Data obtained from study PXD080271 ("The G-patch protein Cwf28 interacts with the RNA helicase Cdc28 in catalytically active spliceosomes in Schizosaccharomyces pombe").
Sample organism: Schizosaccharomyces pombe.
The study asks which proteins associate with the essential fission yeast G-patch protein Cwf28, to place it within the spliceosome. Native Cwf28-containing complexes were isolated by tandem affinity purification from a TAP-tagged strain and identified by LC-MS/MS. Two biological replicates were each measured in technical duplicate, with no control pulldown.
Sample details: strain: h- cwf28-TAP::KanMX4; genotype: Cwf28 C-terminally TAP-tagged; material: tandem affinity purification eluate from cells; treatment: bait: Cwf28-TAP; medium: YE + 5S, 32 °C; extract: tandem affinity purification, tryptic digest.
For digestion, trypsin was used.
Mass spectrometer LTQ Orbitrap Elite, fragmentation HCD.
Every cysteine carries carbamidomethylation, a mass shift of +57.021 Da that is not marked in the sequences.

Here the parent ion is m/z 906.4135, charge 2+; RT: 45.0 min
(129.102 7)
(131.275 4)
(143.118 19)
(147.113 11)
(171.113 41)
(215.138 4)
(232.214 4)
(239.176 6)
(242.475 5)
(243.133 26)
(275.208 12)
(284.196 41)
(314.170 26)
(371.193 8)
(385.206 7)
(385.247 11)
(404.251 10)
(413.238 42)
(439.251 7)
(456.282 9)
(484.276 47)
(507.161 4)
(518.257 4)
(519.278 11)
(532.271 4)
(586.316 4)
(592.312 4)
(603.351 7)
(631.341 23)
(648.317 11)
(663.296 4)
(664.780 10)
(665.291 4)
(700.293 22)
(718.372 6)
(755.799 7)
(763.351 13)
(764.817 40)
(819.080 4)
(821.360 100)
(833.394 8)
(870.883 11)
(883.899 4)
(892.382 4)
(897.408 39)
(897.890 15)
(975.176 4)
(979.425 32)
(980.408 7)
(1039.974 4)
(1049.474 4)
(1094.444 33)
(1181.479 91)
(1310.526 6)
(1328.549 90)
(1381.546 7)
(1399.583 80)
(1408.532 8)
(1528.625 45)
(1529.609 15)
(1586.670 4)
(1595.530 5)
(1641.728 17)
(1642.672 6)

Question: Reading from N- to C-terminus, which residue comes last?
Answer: The residue is lysine (K).

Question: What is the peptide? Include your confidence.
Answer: AVLEAFSDSEDEDEKK
Confidence in the match: very strong, 99%

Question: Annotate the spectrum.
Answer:
y1-H2O	129.10
a2	143.12
y1	147.11
b2	171.11
internal LE-CO	215.14
internal LE	243.13
y2	275.21
b3	284.20
internal LEA	314.17
a4	385.25
y3	404.25
b4	413.24
a5	456.28
b5	484.28
y4	519.28
a6	603.35
b6	631.34
y5	648.32
y11²⁺	664.78
y12²⁺	700.29
b7	718.37
y13-H2O²⁺	755.80
y6	763.35
y13²⁺	764.82
y14²⁺	821.36
b8	833.39
y15²⁺	870.88
y7	892.38
parent-H2O²⁺	897.41
parent-NH3²⁺	897.89
y8	979.43
b10	1049.47
y9	1094.44
y10	1181.48
y11-H2O	1310.53
y11	1328.55
y12	1399.58
y13	1528.63
y14	1641.73

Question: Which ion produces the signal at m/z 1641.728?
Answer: At m/z 1641.728 the ion is y14, which denotes the last 14 residues (LEAFSDSEDEDEKK), charge 1+.